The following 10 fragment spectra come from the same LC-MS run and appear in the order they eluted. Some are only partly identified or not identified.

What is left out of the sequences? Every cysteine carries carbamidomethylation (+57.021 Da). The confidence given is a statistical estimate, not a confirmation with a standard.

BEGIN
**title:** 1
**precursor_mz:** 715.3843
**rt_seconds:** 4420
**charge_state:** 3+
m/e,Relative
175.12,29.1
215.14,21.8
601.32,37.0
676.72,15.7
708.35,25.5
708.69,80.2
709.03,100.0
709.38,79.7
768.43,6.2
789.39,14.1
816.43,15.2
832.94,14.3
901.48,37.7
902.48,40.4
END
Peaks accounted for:
* 175.12 = y(1) +R
* 789.39 = y(7)
* 902.48 = y(8) +I
* 768.43 = y(13)²⁺
* 832.94 = y(14)²⁺ +E
* 901.48 = y(15)²⁺ +H
* 215.14 = a(2)
* 709.38 = parent-NH3³⁺
Assignment: EIVHELNRHIIGQDDAKR via the M+1 peak
Confidence: 90%
Calculated mass: 2142.1294 Da
From protein: ATP-dependent protease ATPase subunit HslU (hslU, Q88D27)
Species: Pseudomonas putida

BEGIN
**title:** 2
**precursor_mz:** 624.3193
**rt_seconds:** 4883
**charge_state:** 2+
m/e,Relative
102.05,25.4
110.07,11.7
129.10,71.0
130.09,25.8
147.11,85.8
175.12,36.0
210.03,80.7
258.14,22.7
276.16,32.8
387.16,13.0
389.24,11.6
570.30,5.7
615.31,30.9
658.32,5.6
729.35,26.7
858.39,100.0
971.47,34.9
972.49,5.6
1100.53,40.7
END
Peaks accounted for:
* 147.11 = y(1) +K
* 276.16 = y(2) +E
* 389.24 = y(3) +L
* 387.16 = b(3) +RDD
* 658.32 = b(6) +ASL
* 729.35 = b(7) +A
* 858.39 = b(8) +E
* 971.47 = b(9) +L
* 1100.53 = b(10) +E
* 129.10 = y(1)-H2O
* 130.09 = y(1)-NH3
* 258.14 = y(2)-H2O
* 615.31 = parent-NH3²⁺
* 102.05 = immonium E
Assignment: RDDASLAELEK via the M+1 peak
Confidence: 99%
Calculated mass: 1245.6201 Da
From protein: Methyl-accepting chemotaxis protein McpQ (mcpQ, Q88D09)
Species: Pseudomonas putida

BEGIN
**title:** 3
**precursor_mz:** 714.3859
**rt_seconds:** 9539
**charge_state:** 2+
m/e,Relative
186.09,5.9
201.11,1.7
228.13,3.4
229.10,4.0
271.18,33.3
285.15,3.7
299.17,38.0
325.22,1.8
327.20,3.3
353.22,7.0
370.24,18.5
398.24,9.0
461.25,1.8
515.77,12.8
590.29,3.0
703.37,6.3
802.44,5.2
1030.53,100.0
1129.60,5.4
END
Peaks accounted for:
* 461.25 = y(4)
* 590.29 = y(5) +E
* 703.37 = y(6) +I
* 802.44 = y(7) +V
* 1030.53 = y(9) +PM
* 515.77 = y(9)²⁺
* 1129.60 = y(10) +V
* 186.09 = b(3) +AGG
* 299.17 = b(4) +L
* 398.24 = b(5) +V
* 271.18 = a(4)
* 370.24 = a(5)
* 201.11 = internal-PM-CO
* 228.13 = internal-GGL
* 229.10 = internal-PM
* 327.20 = internal-GGLV
Assignment: AGGLVPMVIEQSAR
Confidence: 99%
Calculated mass: 1426.7602 Da
From protein: ATP-dependent Clp protease proteolytic subunit (clpP, Q88KJ0)
Species: Pseudomonas putida

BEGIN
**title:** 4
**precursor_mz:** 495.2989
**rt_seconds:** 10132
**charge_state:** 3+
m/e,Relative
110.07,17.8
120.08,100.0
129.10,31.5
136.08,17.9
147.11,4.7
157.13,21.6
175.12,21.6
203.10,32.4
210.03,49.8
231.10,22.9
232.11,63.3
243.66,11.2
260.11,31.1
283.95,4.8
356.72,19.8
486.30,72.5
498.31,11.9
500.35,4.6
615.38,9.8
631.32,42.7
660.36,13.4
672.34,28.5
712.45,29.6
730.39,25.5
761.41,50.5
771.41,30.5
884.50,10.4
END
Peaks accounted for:
* 175.12 = y(1) +R
* 486.30 = y(4) +PIT
* 243.66 = y(4)²⁺
* 672.34 = b(6)
* 771.41 = b(7) +V
* 884.50 = b(8) +L
* 120.08 = immonium F
Assignment: RFPEAAVLLPITR via the M+1 peak
Confidence: 85%
Calculated mass: 1481.8718 Da
From protein: NUDIX hydrolase with low 3-phosphohydroxypyruvate phosphatase activity (nudL, Q88MW5)
Species: Pseudomonas putida

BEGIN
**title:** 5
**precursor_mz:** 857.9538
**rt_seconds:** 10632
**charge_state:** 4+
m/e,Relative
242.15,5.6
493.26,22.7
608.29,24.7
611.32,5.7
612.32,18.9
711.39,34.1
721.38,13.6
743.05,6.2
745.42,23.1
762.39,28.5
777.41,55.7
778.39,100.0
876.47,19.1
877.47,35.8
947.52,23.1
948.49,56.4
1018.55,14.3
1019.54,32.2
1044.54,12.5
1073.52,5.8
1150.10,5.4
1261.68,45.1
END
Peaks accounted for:
* 493.26 = y(5)
* 608.29 = y(6) +N[Deamidated]
* 721.38 = y(7) +L
* 778.39 = y(8) +G
* 877.47 = y(9) +V
* 948.49 = y(10) +A
* 1019.54 = y(11) +A
* 1150.10 = y(25)-H2O²⁺
* 612.32 = b(12)-NH3²⁺
* 242.15 = internal-GAL
Assignment: LVLTSANGQDIKLDNGSGVTGQGALAAVGLN[Deamidated]SGTTK
Confidence: 55%

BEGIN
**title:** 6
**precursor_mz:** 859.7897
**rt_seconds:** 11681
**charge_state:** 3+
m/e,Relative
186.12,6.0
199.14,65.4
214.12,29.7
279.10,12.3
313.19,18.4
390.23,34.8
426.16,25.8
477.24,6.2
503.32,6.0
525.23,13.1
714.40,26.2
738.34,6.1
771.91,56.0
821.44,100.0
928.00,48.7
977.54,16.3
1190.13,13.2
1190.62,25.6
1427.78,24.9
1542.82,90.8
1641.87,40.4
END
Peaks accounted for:
* 390.23 = y(3) +KDK
* 503.32 = y(4) +I
* 1427.78 = y(13)
* 714.40 = y(13)²⁺
* 1542.82 = y(14) +N[Deamidated]
* 771.91 = y(14)²⁺
* 1641.87 = y(15) +V
* 821.44 = y(15)²⁺
* 928.00 = y(17)²⁺ +NV
* 977.54 = y(18)²⁺ +V
* 1190.13 = y(21)²⁺ +YDF
* 199.14 = b(2) +VV
* 477.24 = b(4) +YD
* 186.12 = internal-VN-CO
* 214.12 = internal-VN
* 279.10 = internal-YD
* 313.19 = internal-VNV
* 426.16 = internal-YDF
Assignment: VVYDFVNVVN[Deamidated]GEANLQQALIKDK
Confidence: 90%
Calculated mass: 2576.3486 Da
From protein: Septum site-determining protein MinD (minD, Q88M42)
Species: Pseudomonas putida

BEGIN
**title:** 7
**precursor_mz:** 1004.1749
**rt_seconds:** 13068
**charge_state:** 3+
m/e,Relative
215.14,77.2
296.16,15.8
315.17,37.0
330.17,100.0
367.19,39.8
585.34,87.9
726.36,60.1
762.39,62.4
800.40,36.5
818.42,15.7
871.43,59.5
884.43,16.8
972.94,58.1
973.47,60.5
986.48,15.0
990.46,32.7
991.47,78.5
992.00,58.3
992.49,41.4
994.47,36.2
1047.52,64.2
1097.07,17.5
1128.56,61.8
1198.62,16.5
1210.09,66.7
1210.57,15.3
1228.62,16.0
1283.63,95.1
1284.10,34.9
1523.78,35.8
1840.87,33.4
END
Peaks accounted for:
* 367.19 = y(7)²⁺
* 1198.62 = y(11)
* 1523.78 = y(14) +PEV
* 762.39 = y(14)²⁺
* 884.43 = y(16)²⁺ +DQ[Deamidated]
* 1047.52 = y(19)²⁺ +LNV
* 1097.07 = y(20)²⁺ +V
* 315.17 = b(3) +ISN
* 818.42 = b(7)
* 1283.63 = y(23)-NH3²⁺
* 800.40 = b(7)-H2O
Assignment: ISNLQDFVLNVDQ[Deamidated]PEVSLQHATDSALR
Confidence: 80%
Next best: ISNLQDFVLN[Deamidated]VDQPEVSLQHATDSALR, 10%
Too few site-determining ions to place the modification firmly.
From protein: Protein HflK (hflK, Q88DD5)
Species: Pseudomonas putida

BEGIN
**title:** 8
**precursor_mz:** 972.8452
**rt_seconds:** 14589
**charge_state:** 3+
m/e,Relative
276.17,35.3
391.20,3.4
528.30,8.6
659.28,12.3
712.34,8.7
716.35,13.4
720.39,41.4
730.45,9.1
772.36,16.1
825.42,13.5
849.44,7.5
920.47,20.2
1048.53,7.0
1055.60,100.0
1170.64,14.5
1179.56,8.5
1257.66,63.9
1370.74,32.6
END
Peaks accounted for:
* 276.17 = y(2) +TR
* 391.20 = y(3) +D
* 730.45 = y(6) +LLI
* 1055.60 = y(9) +PEV
* 528.30 = y(9)²⁺
* 1170.64 = y(10) +D
* 1257.66 = y(11) +S
* 1370.74 = y(12) +I
* 716.35 = b(13)²⁺
* 712.34 = internal-PKDWNA
Assignment: AVGTYVEPKDWNALISDPEVLLIDTR via the M+2 peak
Confidence: 90%
Calculated mass: 2913.5124 Da
From protein: tRNA uridine(34) hydroxylase (trhO, Q88M17)
Species: Pseudomonas putida

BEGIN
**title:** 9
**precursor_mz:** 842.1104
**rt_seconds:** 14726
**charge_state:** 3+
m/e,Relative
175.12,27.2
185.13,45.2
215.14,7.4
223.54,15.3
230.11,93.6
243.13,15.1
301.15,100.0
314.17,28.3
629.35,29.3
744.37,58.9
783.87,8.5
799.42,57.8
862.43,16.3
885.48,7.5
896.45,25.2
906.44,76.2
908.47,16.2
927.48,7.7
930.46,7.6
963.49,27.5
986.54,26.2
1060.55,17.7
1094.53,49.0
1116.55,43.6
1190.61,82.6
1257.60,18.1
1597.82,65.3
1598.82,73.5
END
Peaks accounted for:
* 175.12 = y(1) +R
* 629.35 = y(5)
* 744.37 = y(6) +D
* 930.46 = y(8) +SV
* 1116.55 = y(10) +AD
* 1597.82 = y(15)
* 799.42 = y(15)²⁺
* 230.11 = b(2) +TQ
* 301.15 = b(3) +A
* 908.47 = b(9)-H2O
* 185.13 = internal-AL
* 215.14 = internal-LE-CO
* 243.13 = internal-LE
* 314.17 = internal-ALE
* 1598.82 = y(15) M+1
Assignment: TQALEQALAPALSLADSVDGFLHR via the M+1 peak
Confidence: 90%
Calculated mass: 2522.3129 Da
From protein: Dyp-type peroxidase family protein (PP_3248, Q88HV5)
Species: Pseudomonas putida

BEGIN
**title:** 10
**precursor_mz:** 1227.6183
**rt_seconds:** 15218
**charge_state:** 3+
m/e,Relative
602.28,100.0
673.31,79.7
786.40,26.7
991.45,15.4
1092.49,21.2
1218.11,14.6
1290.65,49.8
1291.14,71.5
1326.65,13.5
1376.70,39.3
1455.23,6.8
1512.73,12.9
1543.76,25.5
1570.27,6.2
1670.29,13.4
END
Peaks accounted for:
* 602.28 = y(5)
* 673.31 = y(6) +A
* 786.40 = y(7) +I
* 1670.29 = y(33)²⁺
Assignment: ILISNDDGVTAPGIAALHAALADYAECAVIAPDQDK via the M+2 peak
Confidence: 30%
Next best: ILISNDDGVTAPGLAALHAALADYAECAVIAPDQDK via the M+2 peak, 30%
The sequence fits with Ile and with Leu.

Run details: The sample is from Pseudomonas putida KT2440. Recorded for this sample: strain: PaW85 (KT2440 isogenic); material: whole cells; genotype: rluA deletion; medium: M9 glucose + casamino acids; time: mid-log phase. The protease used was trypsin. Spectra from LTQ Orbitrap XL.